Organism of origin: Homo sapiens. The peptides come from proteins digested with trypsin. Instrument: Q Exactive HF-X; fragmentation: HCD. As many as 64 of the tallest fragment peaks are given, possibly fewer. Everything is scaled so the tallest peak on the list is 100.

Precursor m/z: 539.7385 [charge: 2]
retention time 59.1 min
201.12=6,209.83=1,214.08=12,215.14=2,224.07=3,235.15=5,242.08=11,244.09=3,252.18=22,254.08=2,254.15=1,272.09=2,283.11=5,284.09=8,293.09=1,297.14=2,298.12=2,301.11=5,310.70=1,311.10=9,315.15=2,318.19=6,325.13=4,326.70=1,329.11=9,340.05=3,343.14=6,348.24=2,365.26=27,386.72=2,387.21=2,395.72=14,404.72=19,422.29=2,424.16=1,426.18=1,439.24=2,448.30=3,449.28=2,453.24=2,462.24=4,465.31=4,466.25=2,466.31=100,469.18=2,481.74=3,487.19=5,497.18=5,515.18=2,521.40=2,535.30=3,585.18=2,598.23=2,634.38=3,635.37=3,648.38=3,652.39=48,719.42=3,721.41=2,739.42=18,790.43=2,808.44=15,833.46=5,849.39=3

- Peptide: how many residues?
  Residue count: 9.

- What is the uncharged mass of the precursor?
  1077.462 Da, where the mass equals 2 times (m/z − 1.00728).

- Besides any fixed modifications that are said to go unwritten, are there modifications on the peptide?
  Yes, list phosphorylation on S3 and a heavy SILAC label on R9.

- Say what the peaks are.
  215.14 = TL internal | 235.15 = y2-NH3 | 242.08 = b3-H3PO4 | 252.18 = y2 | 318.19 = y5-NH3²⁺ | 326.70 = y5²⁺ | 329.11 = b4-H3PO4 | 340.05 = b3 | 348.24 = y3-NH3 | 365.26 = y3 | 404.72 = y7-H3PO4²⁺ | 448.30 = y4-H2O | 449.28 = y4-NH3 | 462.24 = y8-H3PO4²⁺ | 466.31 = y4 | 515.18 = b5-H3PO4 | 634.38 = y5-H2O | 635.37 = y5-NH3 | 652.39 = y5 | 721.41 = y6-H2O | 739.42 = y6 | 808.44 = y7-H3PO4

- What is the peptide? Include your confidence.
  GDS[+79.9663]SWTLAR[+6.0201] (firm, 99%)

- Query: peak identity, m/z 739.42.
  Peak at m/z 739.42, assigned y6: the last 6 residues (SWTLAR), charge 1+.